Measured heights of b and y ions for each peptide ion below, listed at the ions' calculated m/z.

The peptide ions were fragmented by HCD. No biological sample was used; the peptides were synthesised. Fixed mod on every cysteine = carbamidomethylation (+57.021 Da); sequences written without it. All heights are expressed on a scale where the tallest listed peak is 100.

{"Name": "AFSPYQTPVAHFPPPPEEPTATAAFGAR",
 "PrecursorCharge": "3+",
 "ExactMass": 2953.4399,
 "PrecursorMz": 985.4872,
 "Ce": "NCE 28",
 "masses": [175.1190, 306.1448, 403.1976, 450.2459, 481.7563, 592.3202, 659.3253, 693.3679, 707.8517, 756.3781, 764.4050, 770.8828, 795.3672, 804.9045, 819.4092, 865.4526, 878.4387, 962.5054, 1080.5472, 1091.5480, 1131.0712, 1195.1003, 1199.5844, 1220.5906, 1276.6321, 1317.6433, 1325.1584, 1326.6421, 1346.6528, 1414.6962, 1443.7056, 1511.7489, 1608.8016],
 "heights": [4, 10, 4, 2, 15, 6, 3, 6, 32, 34, 7, 5, 4, 100, 4, 5, 11, 29, 15, 6, 10, 6, 4, 5, 7, 23, 22, 6, 12, 20, 5, 13, 25],
 "annotation": ["y1", "b3", "b4", "y4", "y10^2", "y6", "y13^2", "y7", "y14^2", "y15^2", "y8", "b14^2", "b7", "y16^2", "b15^2", "y9", "y17^2", "y10", "y21^2", "y11", "y22^2", "y23^2", "b11", "y12", "y24^2", "y13", "y25^2", "b25^2", "b12", "y14", "b13", "y15", "y16"]}

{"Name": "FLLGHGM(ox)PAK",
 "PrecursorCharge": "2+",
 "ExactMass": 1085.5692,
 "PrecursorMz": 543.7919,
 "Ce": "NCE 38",
 "masses": [147.1128, 218.1499, 261.1598, 315.2027, 328.6629, 357.1736, 386.6942, 413.7156, 462.2381, 470.2577, 519.2595, 568.3242, 625.3456, 656.3185, 713.3399, 772.3810, 826.4240, 939.5081],
 "heights": [52, 16, 100, 69, 37, 35, 7, 26, 8, 9, 49, 8, 14, 22, 54, 20, 31, 3],
 "annotation": ["y1", "y2", "b2", "y3", "y6^2", "y7^2", "b7^2", "y8^2", "y4", "y9^2", "y5", "b5", "b6", "y6", "y7", "b7", "y8", "y9"]}

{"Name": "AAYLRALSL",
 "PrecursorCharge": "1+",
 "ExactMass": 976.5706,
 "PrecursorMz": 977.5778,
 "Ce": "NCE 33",
 "masses": [143.0815, 219.1339, 306.1448, 419.2289, 559.3562, 575.3300, 646.3671, 672.4403, 759.4512, 835.5036, 846.4832],
 "heights": [2, 5, 100, 28, 16, 88, 23, 11, 25, 7, 28],
 "annotation": ["b2", "y2", "b3", "b4", "y5", "b5", "b6", "y6", "b7", "y7", "b8"]}

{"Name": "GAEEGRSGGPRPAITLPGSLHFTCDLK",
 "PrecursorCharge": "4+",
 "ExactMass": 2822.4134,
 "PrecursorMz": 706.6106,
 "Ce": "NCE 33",
 "masses": [129.0659, 147.1128, 260.1969, 375.2238, 460.7184, 517.2604, 517.2742, 527.7549, 535.2545, 600.2736, 611.7998, 636.3021, 637.8135, 668.3419, 675.0313, 681.0240, 694.3556, 718.8657, 730.0468, 763.7293, 775.4077, 783.3705, 817.0729, 852.4448, 855.4152, 895.9608, 920.4294, 952.5029, 1021.0323, 1033.5135, 1177.5670, 1274.6198],
 "heights": [5, 49, 89, 6, 28, 5, 5, 15, 6, 3, 6, 24, 23, 16, 4, 33, 4, 35, 16, 8, 70, 43, 5, 12, 100, 37, 24, 61, 11, 5, 5, 10],
 "annotation": ["b2", "y1", "y2", "y3", "y7^2", "y8^2", "b16^3", "b11^2", "y4", "b6", "b13^2", "y5", "y11^2", "b14^2", "y18^3", "b21^3", "y12^2", "b15^2", "b22^3", "b23^3", "b16^2", "y6", "b24^3", "b18^2", "b25^3", "b19^2", "y7", "b20^2", "b21^2", "y8", "y10", "y11"]}

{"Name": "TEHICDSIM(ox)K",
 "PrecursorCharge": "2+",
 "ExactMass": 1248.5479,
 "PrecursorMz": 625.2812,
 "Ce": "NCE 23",
 "masses": [147.1128, 231.0975, 294.1482, 368.1565, 407.2323, 481.2405, 494.2643, 510.2361, 552.2285, 574.7574, 609.2913, 641.2712, 756.2981, 769.3219, 843.3301, 882.4059, 956.4142, 1019.4648, 1103.4496],
 "heights": [6, 5, 10, 24, 1, 14, 11, 100, 2, 7, 4, 3, 9, 19, 2, 13, 4, 5, 4],
 "annotation": ["y1", "b2", "y2", "b3", "y3", "b4", "y4", "y8^2", "b9^2", "y9^2", "y5", "b5", "b6", "y6", "b7", "y7", "b8", "y8", "b9"]}

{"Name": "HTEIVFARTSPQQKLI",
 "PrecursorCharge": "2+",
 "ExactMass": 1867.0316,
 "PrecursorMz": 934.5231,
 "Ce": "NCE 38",
 "masses": [239.1139, 368.1565, 481.2405, 580.3090, 1141.6688, 1288.7372, 1367.7067, 1387.8057, 1500.8896, 1629.9323, 1730.9800],
 "heights": [100, 39, 31, 10, 10, 29, 10, 23, 19, 20, 11],
 "annotation": ["b2", "b3", "b4", "b5", "y10", "y11", "b12", "y12", "y13", "y14", "y15"]}

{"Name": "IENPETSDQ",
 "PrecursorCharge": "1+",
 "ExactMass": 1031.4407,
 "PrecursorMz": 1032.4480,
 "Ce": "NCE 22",
 "masses": [357.1768, 450.1831, 454.2296, 583.2722, 676.2784, 684.3199, 771.3519, 790.3214, 886.3788, 919.3640],
 "heights": [8, 4, 2, 24, 100, 30, 19, 43, 32, 2],
 "annotation": ["b3", "y4", "b4", "b5", "y6", "b6", "b7", "y7", "b8", "y8"]}

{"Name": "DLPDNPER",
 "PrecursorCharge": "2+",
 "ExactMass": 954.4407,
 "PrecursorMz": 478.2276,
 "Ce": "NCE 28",
 "masses": [175.1190, 229.1183, 258.1323, 304.1616, 364.1721, 401.2143, 420.7141, 515.2573, 630.2842, 727.3369],
 "heights": [2, 6, 1, 1, 100, 6, 1, 13, 10, 42],
 "annotation": ["y1", "b2", "y4^2", "y2", "y6^2", "y3", "y7^2", "y4", "y5", "y6"]}

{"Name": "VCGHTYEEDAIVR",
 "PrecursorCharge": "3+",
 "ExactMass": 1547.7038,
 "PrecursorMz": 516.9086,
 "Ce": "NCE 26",
 "masses": [175.1190, 194.1394, 227.5970, 229.6579, 260.1064, 274.1874, 278.1208, 287.1714, 351.6927, 359.6525, 387.2714, 416.2140, 424.1738, 454.1867, 458.3085, 488.6951, 497.7456, 546.2086, 548.2695, 555.2344, 573.3355, 581.7271, 616.7990, 645.3097, 702.3781, 718.2977, 725.3250, 831.4207, 847.3403, 976.3829, 994.4840, 1091.4098, 1095.5317, 1162.4470, 1275.5310],
 "heights": [6, 1, 1, 1, 8, 17, 3, 1, 1, 4, 21, 1, 13, 5, 26, 8, 1, 16, 1, 5, 34, 3, 8, 24, 23, 6, 100, 18, 10, 3, 8, 3, 7, 3, 1],
 "annotation": ["y1", "y3^2", "b4^2", "y4^2", "b2", "y2", "b5^2", "y5^2", "y6^2", "b6^2", "y3", "y7^2", "b7^2", "b4", "y4", "b8^2", "y8^2", "b9^2", "y9^2", "b5", "y5", "b10^2", "y10^2", "y11^2", "y6", "b6", "y12^2", "y7", "b7", "b8", "y8", "b9", "y9", "b10", "b11"]}